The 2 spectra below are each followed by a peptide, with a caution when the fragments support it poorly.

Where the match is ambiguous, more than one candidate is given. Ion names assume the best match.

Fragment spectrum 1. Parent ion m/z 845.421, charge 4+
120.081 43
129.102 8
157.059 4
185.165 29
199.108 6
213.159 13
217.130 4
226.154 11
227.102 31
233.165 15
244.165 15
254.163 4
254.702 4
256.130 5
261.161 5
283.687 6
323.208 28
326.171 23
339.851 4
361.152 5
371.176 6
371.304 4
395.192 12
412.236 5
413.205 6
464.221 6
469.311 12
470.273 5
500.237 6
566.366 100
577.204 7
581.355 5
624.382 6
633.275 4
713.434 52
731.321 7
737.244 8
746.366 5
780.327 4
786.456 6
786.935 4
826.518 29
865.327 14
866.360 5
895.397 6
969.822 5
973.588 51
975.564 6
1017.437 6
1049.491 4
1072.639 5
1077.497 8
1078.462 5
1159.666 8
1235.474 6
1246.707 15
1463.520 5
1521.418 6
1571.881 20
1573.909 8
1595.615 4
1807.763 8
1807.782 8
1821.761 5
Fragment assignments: 244.165 = y(2)+ +PK, 469.311 = y(4)+ +PK, 566.366 = y(5)+ +P, 283.687 = y(5)++, 713.434 = y(6)+ +F, 826.518 = y(7)+ +I, 973.588 = y(8)+ +F, 1072.639 = y(9)+ +V, 1159.666 = y(10)+ +S, 1246.707 = y(11)+ +S, 1571.881 = y(14)+ +PEV, 786.456 = y(14)++, 213.159 = b(2)+ +IV, 1077.497 = b(9)+, 1807.782 = b(15)+, 1017.437 = b(17)++ +PE, 129.102 = y(1)-H2O+, 226.154 = y(2)-H2O+, 895.397 = b(15)-H2O++, 185.165 = a(2)+, 1049.491 = a(9)+, 199.108 = internal-PE-CO, 227.102 = internal-PE, 233.165 = internal-FI-CO, 254.163 = internal-PR, 261.161 = internal-FI, 323.208 = internal-PPK, 326.171 = internal-VPE, 361.152 = internal-C[+57.0215]TV, 371.176 = internal-PC[+57.0215]I, 413.205 = internal-PEVS, 470.273 = internal-FPPK, 500.237 = internal-PEVSS, 577.204 = internal-PRDC[+47.9847]G, 731.321 = internal-PC[+57.0215]IC[+57.0215]TV, 120.081 = Imm-F
Matches: {"IVPRDC[+47.9847]GC[+57.0215]KPC[+57.0215]IC[+57.0215]TVPEVSSVFIFPPKPK": "speculative, 35%"}

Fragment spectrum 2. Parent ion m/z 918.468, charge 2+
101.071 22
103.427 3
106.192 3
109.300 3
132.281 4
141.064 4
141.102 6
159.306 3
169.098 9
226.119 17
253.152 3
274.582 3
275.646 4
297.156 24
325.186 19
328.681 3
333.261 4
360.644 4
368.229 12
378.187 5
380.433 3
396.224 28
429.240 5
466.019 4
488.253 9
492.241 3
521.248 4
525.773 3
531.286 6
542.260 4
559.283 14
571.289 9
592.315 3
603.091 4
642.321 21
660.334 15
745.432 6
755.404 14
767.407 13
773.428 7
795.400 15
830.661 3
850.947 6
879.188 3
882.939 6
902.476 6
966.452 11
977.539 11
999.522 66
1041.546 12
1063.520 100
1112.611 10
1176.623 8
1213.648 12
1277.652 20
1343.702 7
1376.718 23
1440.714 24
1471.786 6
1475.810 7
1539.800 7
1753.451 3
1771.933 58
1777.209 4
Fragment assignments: 966.452 = y(8)+, 1063.520 = y(9)+ +P, 1176.623 = y(10)+ +I, 1277.652 = y(11)+ +T, 1440.714 = y(12)+ +Y, 1539.800 = y(13)+ +V, 882.939 = y(15)++ +PQ, 169.098 = b(2)+ +AP, 297.156 = b(3)+ +Q, 396.224 = b(4)+ +V, 559.283 = b(5)+ +Y, 660.334 = b(6)+ +T, 773.428 = b(7)+ +I, 1343.702 = b(12)+, 902.476 = y(8)-CH4SO+, 999.522 = y(9)-CH4SO+, 1112.611 = y(10)-CH4SO+, 1213.648 = y(11)-CH4SO+, 1376.718 = y(12)-CH4SO+, 850.947 = y(15)-CH4SO++, 542.260 = b(5)-NH3+, 642.321 = b(6)-H2O+, 755.404 = b(7)-H2O+, 141.102 = a(2)+, 368.229 = a(4)+, 226.119 = internal-PQ, 325.186 = internal-PQV, 488.253 = internal-PQVY, 492.241 = internal-QVYT, 571.289 = internal-PPPKE[+21.9819], 101.071 = Imm-Q
Matches: {"APQVYTIPPPKEQM[+15.9949]AK with a sodium ion in place of a proton (+21.982 Da); the site is not settled": "good, 90%"}

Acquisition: Biological source: Homo sapiens. The sample: material: brain entorhinal cortex; extract: Tau immunoprecipitate, Triton-soluble, in-gel digest. The protein sample was treated with trypsin for digestion. The mass spectrometer used for acquisition was LTQ Orbitrap Velos.